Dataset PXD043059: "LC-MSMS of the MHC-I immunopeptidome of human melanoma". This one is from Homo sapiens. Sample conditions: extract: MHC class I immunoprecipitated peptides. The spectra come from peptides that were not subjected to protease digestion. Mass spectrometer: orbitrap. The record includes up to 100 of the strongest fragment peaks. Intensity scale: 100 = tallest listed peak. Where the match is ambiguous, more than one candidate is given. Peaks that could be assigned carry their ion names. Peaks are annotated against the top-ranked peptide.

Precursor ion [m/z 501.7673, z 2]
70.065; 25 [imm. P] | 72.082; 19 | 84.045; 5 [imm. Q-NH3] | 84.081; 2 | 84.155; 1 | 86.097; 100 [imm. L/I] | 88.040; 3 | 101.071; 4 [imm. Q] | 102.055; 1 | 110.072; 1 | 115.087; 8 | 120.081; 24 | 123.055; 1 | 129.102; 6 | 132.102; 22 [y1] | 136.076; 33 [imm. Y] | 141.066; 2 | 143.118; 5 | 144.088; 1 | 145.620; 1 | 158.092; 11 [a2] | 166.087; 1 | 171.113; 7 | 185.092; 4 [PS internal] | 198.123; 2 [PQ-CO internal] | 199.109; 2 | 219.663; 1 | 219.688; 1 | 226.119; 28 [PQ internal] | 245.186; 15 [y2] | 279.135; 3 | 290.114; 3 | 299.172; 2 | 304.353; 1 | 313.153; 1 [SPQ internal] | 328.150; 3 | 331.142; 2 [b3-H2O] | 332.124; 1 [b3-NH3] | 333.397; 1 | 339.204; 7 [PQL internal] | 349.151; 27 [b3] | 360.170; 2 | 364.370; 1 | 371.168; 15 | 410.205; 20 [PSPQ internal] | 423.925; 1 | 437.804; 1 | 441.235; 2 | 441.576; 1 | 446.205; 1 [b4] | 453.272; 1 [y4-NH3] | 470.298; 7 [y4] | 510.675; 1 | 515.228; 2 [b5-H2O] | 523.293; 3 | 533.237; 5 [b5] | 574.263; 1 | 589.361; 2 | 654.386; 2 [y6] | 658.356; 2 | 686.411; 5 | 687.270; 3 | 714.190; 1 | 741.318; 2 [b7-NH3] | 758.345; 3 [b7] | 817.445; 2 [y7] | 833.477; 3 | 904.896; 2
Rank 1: NAYPSPQLL (confident, 99%)
Mods: none; Elemental formula: C46H71N11O14; Calculated monoisotopic mass: 1001.5182 Da; Precursor mass error: +1.8 ppm; Backbone bonds with an ion: 6 of 8; Organism: Homo sapiens; Observed mass: 1001.520 Da; Order not fixed by the main ion series: N1-A2, P6-Q7